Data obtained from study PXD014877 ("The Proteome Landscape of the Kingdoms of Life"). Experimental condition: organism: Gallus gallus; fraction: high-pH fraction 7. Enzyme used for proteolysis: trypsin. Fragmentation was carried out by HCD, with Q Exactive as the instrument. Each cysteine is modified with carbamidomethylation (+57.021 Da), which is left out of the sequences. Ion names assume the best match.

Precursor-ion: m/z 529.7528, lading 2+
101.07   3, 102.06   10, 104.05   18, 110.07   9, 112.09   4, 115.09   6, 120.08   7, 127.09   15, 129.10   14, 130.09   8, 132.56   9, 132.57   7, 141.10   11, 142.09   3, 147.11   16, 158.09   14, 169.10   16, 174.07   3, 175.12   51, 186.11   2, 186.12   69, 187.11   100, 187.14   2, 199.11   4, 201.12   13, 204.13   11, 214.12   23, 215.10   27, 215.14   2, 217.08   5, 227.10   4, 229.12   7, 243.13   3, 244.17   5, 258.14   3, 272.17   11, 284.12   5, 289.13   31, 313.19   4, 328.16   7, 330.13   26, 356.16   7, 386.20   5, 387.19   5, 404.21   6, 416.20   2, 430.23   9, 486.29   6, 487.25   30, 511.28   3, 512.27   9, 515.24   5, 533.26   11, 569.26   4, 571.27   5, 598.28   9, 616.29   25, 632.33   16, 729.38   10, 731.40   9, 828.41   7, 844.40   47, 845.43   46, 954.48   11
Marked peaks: y1 = 147.11; y2 = 204.13; y4 = 430.23; y5 = 487.25; y6 = 616.29; y7 = 729.38; y8 = 844.40; b2 = 215.10; b3 = 330.13; y1-H2O = 129.10; y1-NH3 = 130.09; y2-H2O = 186.12; a2 = 187.11; internal EGP = 284.12; imm. E = 102.06
Leading candidate: DVDIEGPEGK
Reliability: confident
PTMs: none
Elemental formula: C44H71N11O19
Termini: one end was not made by the enzyme
Stretches of unproven order: D1-V2, P7-E8